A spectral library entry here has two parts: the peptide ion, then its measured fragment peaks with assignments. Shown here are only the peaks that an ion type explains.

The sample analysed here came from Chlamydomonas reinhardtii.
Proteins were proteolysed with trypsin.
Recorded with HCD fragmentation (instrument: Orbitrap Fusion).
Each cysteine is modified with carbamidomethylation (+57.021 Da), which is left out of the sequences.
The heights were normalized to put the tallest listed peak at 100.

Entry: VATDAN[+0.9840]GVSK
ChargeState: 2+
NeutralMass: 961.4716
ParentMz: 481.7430
peak_mz	rel. int. (%)	ion
143.118	66	a2
171.112	35	b2
390.234	40	y4
472.737	31	parent-H2O²⁺
505.261	17	y5
576.298	57	y6
612.264	16	b7-H2O
691.325	41	y7
792.374	100	y8
863.410	30	y9
Probability correct: 99%